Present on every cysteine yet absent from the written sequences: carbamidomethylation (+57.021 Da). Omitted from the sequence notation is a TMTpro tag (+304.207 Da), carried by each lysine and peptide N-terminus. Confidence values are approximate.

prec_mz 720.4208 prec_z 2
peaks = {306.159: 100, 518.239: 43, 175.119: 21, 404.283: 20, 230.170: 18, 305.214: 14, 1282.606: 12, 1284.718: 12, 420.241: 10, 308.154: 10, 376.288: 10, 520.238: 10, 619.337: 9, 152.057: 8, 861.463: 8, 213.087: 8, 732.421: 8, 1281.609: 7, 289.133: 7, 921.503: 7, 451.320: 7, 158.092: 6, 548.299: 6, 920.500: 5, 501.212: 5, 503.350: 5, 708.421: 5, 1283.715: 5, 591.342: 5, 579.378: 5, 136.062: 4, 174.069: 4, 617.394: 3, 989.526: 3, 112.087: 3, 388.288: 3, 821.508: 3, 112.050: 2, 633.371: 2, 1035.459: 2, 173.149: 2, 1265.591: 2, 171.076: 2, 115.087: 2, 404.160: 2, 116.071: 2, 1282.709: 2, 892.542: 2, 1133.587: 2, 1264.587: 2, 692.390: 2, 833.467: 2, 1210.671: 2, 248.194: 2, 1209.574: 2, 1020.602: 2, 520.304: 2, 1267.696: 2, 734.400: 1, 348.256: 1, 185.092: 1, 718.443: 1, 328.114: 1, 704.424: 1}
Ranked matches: {"DQALEQK": "99%"}
PTMs: only the fixed ones; Molecular formula: C50[13C]14H108N12[15N]4O20; Mass error: -0.4 ppm; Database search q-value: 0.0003; Neutral mass: 1438.827 Da
Explained peaks: y_1 451.320; y_2 579.378; y_3 708.421; y_4 821.508; y_5 892.542; y_6 1020.602; b_1 420.241; b_2 548.299; b_3 619.337; b_4 732.421; b_5 861.463; b_6 989.526; a_2 520.304; a_3 591.342; a_4 704.424; a_5 833.467; cleaved tag 305.214

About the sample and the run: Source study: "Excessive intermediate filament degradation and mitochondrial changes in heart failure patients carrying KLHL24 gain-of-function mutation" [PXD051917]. Source organism: Homo sapiens. The digesting enzyme was trypsin. Instrument: Orbitrap Exploris 480; fragmentation: HCD.